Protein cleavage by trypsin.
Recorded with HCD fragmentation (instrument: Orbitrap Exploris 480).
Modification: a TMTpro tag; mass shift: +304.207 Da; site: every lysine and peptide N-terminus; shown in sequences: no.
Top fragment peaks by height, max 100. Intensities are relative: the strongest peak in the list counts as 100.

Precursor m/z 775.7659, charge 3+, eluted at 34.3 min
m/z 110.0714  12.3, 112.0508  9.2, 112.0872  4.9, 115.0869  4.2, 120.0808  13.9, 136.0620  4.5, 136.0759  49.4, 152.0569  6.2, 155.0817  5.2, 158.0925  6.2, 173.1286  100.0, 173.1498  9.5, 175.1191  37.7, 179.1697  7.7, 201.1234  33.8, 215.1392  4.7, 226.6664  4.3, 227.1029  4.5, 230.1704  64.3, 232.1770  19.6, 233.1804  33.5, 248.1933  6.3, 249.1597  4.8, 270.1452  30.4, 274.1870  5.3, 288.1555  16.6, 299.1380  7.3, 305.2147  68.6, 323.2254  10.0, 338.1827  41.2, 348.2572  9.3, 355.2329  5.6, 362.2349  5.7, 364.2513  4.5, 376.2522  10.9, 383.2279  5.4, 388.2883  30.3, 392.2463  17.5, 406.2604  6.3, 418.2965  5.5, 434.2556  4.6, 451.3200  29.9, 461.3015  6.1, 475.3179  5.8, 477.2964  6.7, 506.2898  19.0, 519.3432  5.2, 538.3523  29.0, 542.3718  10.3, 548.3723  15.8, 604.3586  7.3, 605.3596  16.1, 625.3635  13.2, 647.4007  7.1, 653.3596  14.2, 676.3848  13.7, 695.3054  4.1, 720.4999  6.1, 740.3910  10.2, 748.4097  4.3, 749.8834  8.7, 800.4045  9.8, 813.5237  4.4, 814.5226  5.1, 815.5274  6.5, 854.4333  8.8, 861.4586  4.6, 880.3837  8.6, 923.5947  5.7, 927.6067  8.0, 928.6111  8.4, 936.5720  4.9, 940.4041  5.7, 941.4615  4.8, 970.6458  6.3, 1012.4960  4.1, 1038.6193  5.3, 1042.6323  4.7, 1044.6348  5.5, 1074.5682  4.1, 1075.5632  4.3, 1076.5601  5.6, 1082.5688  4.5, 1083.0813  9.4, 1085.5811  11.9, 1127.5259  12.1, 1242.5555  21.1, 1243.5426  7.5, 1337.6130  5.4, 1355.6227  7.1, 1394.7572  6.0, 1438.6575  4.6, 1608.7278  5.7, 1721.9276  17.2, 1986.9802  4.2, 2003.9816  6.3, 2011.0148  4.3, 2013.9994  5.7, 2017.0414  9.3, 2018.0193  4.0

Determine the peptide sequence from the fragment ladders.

Neutral precursor mass: 2324.276 Da, from m/z 775.7659 at charge 3+.

The y-ion series, read from the C-terminus, with a start of 19.018 (water plus a proton):
y1 451.3200: +432.3022 = K(+304.21)
y2 538.3523: +87.0323 = S
y3 970.6458: +432.2935 = K(+304.21)
MH+ - last y ion: 1354.64 = a gap, left open

From a start of one proton (1.007), the b ions read from the N-terminal end:
b1 392.2463: +391.2390 = S with the terminal +304.21
b2 506.2898: +114.0435 = N
b3 653.3596: +147.0698 = F
b4 740.3910: +87.0314 = S
b5 854.4333: +114.0423 = N
b6 941.4615: +87.0282 = S
b7 1012.4960: +71.0345 = A
b8 1127.5259: +115.0299 = D
b9 1242.5555: +115.0296 = D

Given the precursor mass, the b ion at 1242.5555 and the y ion at 970.6458 break bonds that are 113.09 apart: L/I

The matched peptide is SNFSNSADDIKSK, calculated mass 2324.279 Da. The ladders do not distinguish L from I.

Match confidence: 0.99
Marked peaks:
| m/z | ion |
|---|---|
| 120.0808 | immonium F |
| 305.2147 | tag ion |
| 364.2513 | a1 |
| 392.2463 | b1 |
| 451.3200 | y1 |
| 506.2898 | b2 |
| 538.3523 | y2 |
| 542.3718 | y4 2+ |
| 625.3635 | a3 |
| 653.3596 | b3 |
| 740.3910 | b4 |
| 854.4333 | b5 |
| 941.4615 | b6 |
| 970.6458 | y3 |
| 1012.4960 | b7 |
| 1127.5259 | b8 |
| 1242.5555 | b9 |